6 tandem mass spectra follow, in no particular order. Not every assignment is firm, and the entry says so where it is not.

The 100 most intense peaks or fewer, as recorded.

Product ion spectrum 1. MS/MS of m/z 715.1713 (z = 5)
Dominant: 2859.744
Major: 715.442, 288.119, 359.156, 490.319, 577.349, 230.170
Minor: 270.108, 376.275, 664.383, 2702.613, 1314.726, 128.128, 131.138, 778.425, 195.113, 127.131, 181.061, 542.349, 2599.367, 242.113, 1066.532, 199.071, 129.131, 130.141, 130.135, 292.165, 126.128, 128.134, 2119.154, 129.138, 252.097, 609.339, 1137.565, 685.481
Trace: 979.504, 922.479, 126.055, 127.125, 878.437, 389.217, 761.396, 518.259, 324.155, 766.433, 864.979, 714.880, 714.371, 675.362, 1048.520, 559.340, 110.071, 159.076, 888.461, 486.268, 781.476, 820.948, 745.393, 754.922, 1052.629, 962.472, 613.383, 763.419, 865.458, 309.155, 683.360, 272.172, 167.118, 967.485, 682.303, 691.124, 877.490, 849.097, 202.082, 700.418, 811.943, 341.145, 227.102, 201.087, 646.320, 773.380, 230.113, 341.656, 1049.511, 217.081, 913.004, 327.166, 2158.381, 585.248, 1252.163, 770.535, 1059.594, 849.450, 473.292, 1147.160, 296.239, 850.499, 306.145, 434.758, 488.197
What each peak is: 126.13 [reporter], 127.13 [reporter], 127.13 [reporter], 128.13 [reporter], 128.13 [reporter], 129.13 [reporter], 129.14 [reporter], 130.14 [reporter], 130.14 [reporter], 131.14 [reporter], 159.08 [SA internal], 167.12 [PP-CO internal], 195.11 [PP internal], 199.07 [b2-H2O+], 201.09 [AE internal], 202.08 [SN internal], 217.08 [b2+], 227.10 [EP internal], 230.11 [SAA internal], 230.17 [tag ion], 270.11 [b3-H2O+], 288.12 [b3+], 292.17 [PPP internal], 306.15 [EPP-H2O internal], 324.16 [EPP internal], 327.17 [PAAS internal], 341.15 [b4-H2O+], 359.16 [b4+], 376.28 [y1+], 389.22 [PPPP internal], 473.29 [y2-NH3+], 486.27 [PPPPP internal], 488.20 [b5+], 490.32 [y2+], 518.26 [PPPPE internal], 542.35 [PSK(tmt) internal], 559.34 [y3-H2O+], 577.35 [y3+], 585.25 [b6+], 613.38 [APSK(tmt) internal], 664.38 [y4+], 682.30 [b7+], 761.40 [y5-NH3+], 778.43 [y5+], 781.48 [PSK(tmt)PAA internal], 865.46 [y6+], 922.48 [y7+], 962.47 [y8-NH3+], 979.50 [y8+], 1048.52 [y9-H2O+], 1049.51 [y9-NH3+], 1066.53 [y9+], 1137.57 [y10+], 2599.37 [y23+]
Candidate peptides:
1. (ac)-SSAAEPPPPPPPESAPSK(tmt)PAASIASGGSNSSNK(tmt) | 99%
Share of listed intensity explained: 59%; Measured neutral mass: 3570.820 Da; Order not shown by the fragments: S1-S2, P11-I23

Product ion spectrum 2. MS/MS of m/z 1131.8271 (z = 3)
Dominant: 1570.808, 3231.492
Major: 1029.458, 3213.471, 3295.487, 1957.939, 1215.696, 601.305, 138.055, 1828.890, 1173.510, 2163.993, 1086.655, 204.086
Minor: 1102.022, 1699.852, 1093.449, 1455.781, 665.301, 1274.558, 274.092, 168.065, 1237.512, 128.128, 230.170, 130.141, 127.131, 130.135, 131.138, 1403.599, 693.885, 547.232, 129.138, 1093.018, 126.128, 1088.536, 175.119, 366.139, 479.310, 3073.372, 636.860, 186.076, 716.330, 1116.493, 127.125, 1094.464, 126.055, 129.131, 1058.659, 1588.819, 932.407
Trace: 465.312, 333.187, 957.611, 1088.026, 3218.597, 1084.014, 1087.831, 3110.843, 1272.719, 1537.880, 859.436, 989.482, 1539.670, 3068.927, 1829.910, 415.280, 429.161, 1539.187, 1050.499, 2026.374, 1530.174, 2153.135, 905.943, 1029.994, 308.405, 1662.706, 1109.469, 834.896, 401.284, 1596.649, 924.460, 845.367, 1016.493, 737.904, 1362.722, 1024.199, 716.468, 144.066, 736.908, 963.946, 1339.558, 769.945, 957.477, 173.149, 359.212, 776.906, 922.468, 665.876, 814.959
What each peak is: 126.13 [reporter], 127.13 [reporter], 127.13 [reporter], 128.13 [reporter], 129.13 [reporter], 129.14 [reporter], 130.14 [reporter], 130.14 [reporter], 131.14 [reporter], 175.12 [y1+], 230.17 [tag ion], 333.19 [y3+], 359.21 [b1+], 415.28 [b3++], 429.16 [PSED internal], 479.31 [b4++], 547.23 [y10++], 601.31 [y6-CH4SO+], 636.86 [b7++], 665.30 [y6+], 693.89 [b9++], 716.33 [y7-CH4SO+], 716.47 [b2+], 859.44 [b12++], 932.41 [y9-CH4SO+], 957.61 [b4+], 1029.46 [y10-CH4SO+], 1029.99 [b15-H3PO4++], 1058.66 [a5+], 1086.66 [b5+], 1093.45 [y10+], 1102.02 [b17-H3PO4++], 1116.49 [y11-CH4SO+], 1173.51 [y12-CH4SO+], 1215.70 [b6+], 1237.51 [y12+], 1272.72 [b7+], 1455.78 [b10-H2O+], 1570.81 [b11-H2O+], 1588.82 [b11+], 1699.85 [b12-H2O+], 1828.89 [b13-H2O+], 1957.94 [b14-H2O+]
Candidate peptides:
1. (tmt)-EK(tmt)LQEEGGGSDEEET(ph)GSPSEDGM(ox)QSAR | 70%
2. (tmt)-EK(tmt)LQEEGGGS(ph)DEEETGSPSEDGM(ox)QSAR | 25%
Localization is not certain.
Measured neutral mass: 3392.459 Da

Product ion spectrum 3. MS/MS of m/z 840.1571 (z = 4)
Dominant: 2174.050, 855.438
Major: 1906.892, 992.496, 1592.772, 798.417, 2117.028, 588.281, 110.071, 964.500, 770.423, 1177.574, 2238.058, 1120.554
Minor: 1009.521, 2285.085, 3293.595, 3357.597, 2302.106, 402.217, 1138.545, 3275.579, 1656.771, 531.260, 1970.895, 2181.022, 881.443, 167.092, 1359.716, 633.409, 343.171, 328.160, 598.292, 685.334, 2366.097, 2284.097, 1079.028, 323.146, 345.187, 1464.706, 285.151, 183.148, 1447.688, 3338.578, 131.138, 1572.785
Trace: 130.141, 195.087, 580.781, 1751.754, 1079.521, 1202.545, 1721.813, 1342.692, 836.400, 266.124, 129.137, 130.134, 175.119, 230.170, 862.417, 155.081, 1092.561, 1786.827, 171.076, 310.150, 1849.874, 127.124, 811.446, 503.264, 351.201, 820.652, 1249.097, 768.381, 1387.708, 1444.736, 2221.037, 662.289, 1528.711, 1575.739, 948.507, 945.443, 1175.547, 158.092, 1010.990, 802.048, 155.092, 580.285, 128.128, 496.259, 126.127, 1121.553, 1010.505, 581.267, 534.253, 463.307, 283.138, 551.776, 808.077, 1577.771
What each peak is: 110.07 [immonium H], 126.13 [reporter], 127.12 [reporter], 128.13 [reporter], 129.14 [reporter], 130.13 [reporter], 130.14 [reporter], 131.14 [reporter], 155.08 [GP internal], 158.09 [y1-NH3+], 167.09 [GH-CO internal], 171.08 [P(ox)G internal], 175.12 [y1+], 195.09 [GH internal], 230.17 [tag ion], 266.12 [HQ internal], 283.14 [QGP internal], 323.15 [GHQ internal], 328.16 [y3-NH3+], 345.19 [y3+], 402.22 [b2+], 503.26 [a3+], 531.26 [b3+], 551.78 [b9-H2O++], 580.29 [b10-H2O++], 580.78 [b10-NH3++], 588.28 [b4+], 685.33 [b5+], 770.42 [a6+], 798.42 [b6+], 855.44 [b7+], 964.50 [a8+], 992.50 [b8+], 1092.56 [a9+], 1120.55 [b9+], 1121.55 [b9+ 13C], 1177.57 [b10+], 1359.72 [a12+], 1387.71 [b12+], 1444.74 [b13+], 1528.71 [y15+], 1572.79 [b14+], 1656.77 [y17+], 1970.90 [y20+], 2181.02 [y22+], 2238.06 [y23+], 2366.10 [y24+], 3357.60 [p+]
Candidate peptides:
1. (tmt)-GDEGPIGHQGPIGQEGAPGRPGS(ph)PGLPGMP(ox)GR | 80%
2. (tmt)-GDEGPIGHQGPIGQEGAPGRPGS(ph)PGLPGM(ox)PGR | 15%
Localization is not certain.
Measured neutral mass: 3356.599 Da

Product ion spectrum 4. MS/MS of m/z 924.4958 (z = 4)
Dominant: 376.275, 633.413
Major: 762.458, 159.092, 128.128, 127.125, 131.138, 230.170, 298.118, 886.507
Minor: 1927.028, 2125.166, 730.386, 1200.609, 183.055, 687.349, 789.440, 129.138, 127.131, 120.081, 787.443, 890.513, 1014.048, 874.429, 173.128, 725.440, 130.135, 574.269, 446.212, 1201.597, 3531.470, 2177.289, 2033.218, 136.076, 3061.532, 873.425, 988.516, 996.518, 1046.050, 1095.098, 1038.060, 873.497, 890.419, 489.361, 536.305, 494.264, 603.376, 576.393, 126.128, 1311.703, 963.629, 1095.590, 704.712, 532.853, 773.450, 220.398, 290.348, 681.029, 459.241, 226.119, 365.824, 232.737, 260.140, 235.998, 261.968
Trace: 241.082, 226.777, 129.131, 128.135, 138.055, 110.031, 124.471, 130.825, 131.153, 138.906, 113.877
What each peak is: 126.13 [reporter], 127.13 [reporter], 127.13 [reporter], 128.13 [reporter], 128.14 [reporter], 129.13 [reporter], 129.14 [reporter], 130.14 [reporter], 131.14 [reporter], 159.09 [immonium W], 230.17 [tag ion], 376.28 [y1+], 489.36 [y2+], 576.39 [y3+], 603.38 [b3+], 633.41 [y4+], 725.44 [b5-CH4SO+], 762.46 [y5+], 789.44 [b5+], 873.50 [y6-NH3+], 890.51 [y6+], 1095.10 [b15++], 1095.59 [b15++ 13C], 1927.03 [b13-CH4SO+], 2125.17 [b15-CH4SO+]
Candidate peptides:
1. (tmt)-M(ox)LLADQGQSWK(tmt)EEVVTVETWQEGSLK(tmt) | 90%
Share of listed intensity explained: 55%; Measured neutral mass: 3693.954 Da; Order not shown by the fragments: M1-L3, A4-D5, Q6-V15, T16-W20

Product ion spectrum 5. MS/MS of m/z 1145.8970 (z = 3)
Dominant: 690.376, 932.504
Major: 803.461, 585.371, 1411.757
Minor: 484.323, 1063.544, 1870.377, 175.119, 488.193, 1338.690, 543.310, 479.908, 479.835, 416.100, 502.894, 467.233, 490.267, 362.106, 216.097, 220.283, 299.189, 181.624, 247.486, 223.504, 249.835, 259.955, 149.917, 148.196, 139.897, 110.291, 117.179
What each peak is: 175.12 [y1+], 216.10 [NT internal], 484.32 [y4+], 543.31 [b3+], 585.37 [y5+], 690.38 [b4+], 803.46 [b5+], 932.50 [b6+], 1063.54 [b7+], 1411.76 [y12+]
Candidate peptides:
1. (tmt)-NQAFIEMNTEEAANTMVNYYTSVTPVLR | 90%
Share of listed intensity explained: 57%; Measured neutral mass: 3434.669 Da; Order not shown by the fragments: N1-A3, N8-M16, V17-V23, P25-L27

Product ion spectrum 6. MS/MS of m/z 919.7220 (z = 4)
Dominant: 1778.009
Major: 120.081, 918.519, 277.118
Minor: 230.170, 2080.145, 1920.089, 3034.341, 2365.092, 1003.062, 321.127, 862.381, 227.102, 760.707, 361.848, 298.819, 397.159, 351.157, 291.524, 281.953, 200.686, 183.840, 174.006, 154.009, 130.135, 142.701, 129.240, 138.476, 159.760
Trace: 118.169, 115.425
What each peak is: 120.08 [immonium F], 130.14 [reporter], 227.10 [EP internal], 230.17 [tag ion], 277.12 [FE internal], 321.13 [b2+], 1003.06 [y18++], 1778.01 [y15+]
Candidate peptides:
1. (ac)-MFEEPEWAEAAPVAAGLGPVISRPPPAASSQNK(tmt) | 60%
Measured neutral mass: 3674.859 Da

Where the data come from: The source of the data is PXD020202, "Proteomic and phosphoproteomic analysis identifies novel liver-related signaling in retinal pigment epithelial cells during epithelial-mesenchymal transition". This sample is of Homo sapiens origin. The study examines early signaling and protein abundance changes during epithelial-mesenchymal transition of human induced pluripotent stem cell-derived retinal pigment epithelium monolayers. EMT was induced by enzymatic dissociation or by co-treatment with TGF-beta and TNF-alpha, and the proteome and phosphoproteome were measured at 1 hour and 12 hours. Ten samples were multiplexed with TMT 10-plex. Digestion protease: trypsin. Instrument: Q Exactive. Fragments with a clear isotope pattern were recalculated as singly charged ions.